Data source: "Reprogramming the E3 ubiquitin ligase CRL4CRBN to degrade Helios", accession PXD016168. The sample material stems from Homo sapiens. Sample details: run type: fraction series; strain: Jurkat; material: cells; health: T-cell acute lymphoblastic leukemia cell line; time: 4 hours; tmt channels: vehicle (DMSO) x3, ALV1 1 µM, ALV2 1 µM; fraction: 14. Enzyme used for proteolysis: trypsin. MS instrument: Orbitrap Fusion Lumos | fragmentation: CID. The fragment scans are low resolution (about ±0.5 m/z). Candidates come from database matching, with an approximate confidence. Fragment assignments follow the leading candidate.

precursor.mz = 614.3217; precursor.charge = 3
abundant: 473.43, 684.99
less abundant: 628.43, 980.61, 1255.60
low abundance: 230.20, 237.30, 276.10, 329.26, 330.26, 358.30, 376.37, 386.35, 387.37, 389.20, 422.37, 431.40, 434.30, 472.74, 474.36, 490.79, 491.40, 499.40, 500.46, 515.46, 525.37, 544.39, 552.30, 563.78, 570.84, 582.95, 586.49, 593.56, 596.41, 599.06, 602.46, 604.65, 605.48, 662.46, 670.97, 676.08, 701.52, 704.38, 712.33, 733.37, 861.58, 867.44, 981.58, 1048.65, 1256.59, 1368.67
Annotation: y2^2 at 237.30; y1 at 376.37; y5^2 at 431.40; y2 at 473.43; y2 M+1 at 474.36; b5^2 at 490.79; b2 at 544.39; b6^2 at 570.84; y3 at 586.49; b7^2 at 628.43; b8^2 at 684.99; y4 at 701.52; b3 at 704.38; y5 at 861.58; b4 at 867.44; b5 at 980.61; b5 M+1 at 981.58; b7 at 1255.60; b7 M+1 at 1256.59; b8 at 1368.67
First choice: (tmt)-QWC(cam)YLC(cam)DLPK(tmt)
Probability: 99%
Other candidates: n/a
Chemical formula: C78[13C]8H131N17[15N]2O21S2; Bond coverage: 8 of 9; Species: Homo sapiens; Measured neutral mass: 1839.943 Da; Residues the ladder does not order: Q1-W2